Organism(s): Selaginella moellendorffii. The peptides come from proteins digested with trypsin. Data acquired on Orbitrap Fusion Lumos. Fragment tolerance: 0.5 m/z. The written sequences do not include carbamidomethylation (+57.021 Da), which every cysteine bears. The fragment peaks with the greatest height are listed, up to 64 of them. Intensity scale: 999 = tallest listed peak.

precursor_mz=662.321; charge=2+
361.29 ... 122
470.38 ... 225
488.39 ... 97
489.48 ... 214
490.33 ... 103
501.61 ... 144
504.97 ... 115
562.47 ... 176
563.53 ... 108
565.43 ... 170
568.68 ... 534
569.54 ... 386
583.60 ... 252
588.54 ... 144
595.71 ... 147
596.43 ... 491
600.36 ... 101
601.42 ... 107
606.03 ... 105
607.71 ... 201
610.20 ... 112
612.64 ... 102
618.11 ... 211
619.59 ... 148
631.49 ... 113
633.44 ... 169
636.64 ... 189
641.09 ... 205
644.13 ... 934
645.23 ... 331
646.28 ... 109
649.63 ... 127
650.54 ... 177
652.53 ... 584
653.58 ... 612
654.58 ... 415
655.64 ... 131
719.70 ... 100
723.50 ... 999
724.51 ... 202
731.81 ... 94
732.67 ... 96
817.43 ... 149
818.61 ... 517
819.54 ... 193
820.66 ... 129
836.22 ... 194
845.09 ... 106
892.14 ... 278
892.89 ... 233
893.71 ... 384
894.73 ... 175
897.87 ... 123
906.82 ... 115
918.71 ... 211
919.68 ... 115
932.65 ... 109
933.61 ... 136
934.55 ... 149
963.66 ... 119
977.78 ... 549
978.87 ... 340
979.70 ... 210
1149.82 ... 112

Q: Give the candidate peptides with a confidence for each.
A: EATEGIAYQWR - very high

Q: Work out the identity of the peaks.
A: y2 (361.29) | b5-H2O (470.38) | b5 (488.39) | y3 (489.48) | y9²⁺ (562.47) | b6 (601.42) | y4 (652.53) | precursor-H2O²⁺ (653.58) | y5 (723.50) | y5 iso1 (724.51) | y7 (893.71) | y7 iso1 (894.73) | b9 (963.66) | b10 (1149.82)

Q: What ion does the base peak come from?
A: m/z 723.50 is due to y5, that is, the last 5 residues (AYQWR), charge 1+.

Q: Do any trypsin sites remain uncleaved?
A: Missed cleavages: none.